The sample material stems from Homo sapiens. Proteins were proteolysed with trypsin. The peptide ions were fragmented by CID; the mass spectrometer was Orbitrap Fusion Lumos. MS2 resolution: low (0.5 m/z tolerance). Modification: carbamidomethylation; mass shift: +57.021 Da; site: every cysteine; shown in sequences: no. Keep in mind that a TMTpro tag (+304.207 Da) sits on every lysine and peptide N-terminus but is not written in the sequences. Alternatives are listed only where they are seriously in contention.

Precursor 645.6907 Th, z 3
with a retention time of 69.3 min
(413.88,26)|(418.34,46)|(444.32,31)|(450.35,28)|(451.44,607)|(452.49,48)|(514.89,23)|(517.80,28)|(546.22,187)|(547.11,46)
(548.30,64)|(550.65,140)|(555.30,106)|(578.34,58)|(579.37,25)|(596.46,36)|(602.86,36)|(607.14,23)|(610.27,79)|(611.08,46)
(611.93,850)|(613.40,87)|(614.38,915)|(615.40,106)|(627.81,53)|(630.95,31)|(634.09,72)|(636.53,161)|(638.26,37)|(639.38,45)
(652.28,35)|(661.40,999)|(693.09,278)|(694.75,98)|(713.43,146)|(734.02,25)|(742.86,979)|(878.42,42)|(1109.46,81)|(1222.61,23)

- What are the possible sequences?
  ISEDESSGLVYK, high

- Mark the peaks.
  451.44 (y1+), 614.38 (y2+), 713.43 (y3+), 413.88 (y4++), 418.34 (b1+), 878.42 (b5+), 1109.46 (b8+), 555.30 (b8++), 1222.61 (b9+), 611.93 (b9++), 661.40 (b10++), 742.86 (b11++), 596.46 (y2-H2O+), 517.80 (b7-H2O++), 546.22 (b8-H2O++), 602.86 (b9-H2O++), 652.28 (b10-H2O++), 734.02 (b11-H2O++), 452.49 (y1+ isotope), 615.40 (y2+ isotope)

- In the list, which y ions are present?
  y1, y2, y3 and y4.

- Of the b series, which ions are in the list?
  b1, b5, b8, b9, b10 and b11.